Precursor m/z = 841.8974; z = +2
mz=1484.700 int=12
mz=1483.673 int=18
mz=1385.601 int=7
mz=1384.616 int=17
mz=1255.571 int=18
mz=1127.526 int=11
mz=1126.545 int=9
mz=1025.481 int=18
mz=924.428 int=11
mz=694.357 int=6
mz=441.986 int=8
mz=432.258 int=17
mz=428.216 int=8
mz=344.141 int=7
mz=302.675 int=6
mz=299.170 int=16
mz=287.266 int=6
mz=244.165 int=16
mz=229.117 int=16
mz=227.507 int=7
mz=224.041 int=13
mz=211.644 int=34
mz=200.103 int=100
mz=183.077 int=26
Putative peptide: AQVEETTSE[Methyl]FDREK
Posterior probability: 80%
Other contenders: AQVEETTSEFD[Methyl]REK, 5%; other, 15%
The fragments leave the site open.
Source protein: Chaperonin GroEL (groEL, P28598)
Protein positions: 349-362
Measured neutral mass: 1681.780 Da
Interpreted peaks for the leading candidate: b2-NH3 (183.077), b2 (200.103), internal VE (229.117), b3 (299.170), b4 (428.216), y3 (432.258), y5 (694.357), y7 (924.428), y8 (1025.481), y9 (1126.545), y10 (1255.571), y11 (1384.616), y12 (1483.673)

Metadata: Sample organism: Bacillus subtilis subsp. subtilis str. 168. The study maps protein–protein interactions in Bacillus subtilis by combining in-cell crosslinking MS, co-fractionation MS and AlphaFold-Multimer structure prediction. In this co-fractionation dataset, lysates of cells crosslinked in vivo with DSSO and of untreated cells (three replicates each) were separated by size exclusion chromatography and fractions analysed by label-free LC-MS/MS to compare co-elution profiles. Conditions of this sample: strain: 168. Proteolysis: trypsin. These spectra were measured on Q Exactive.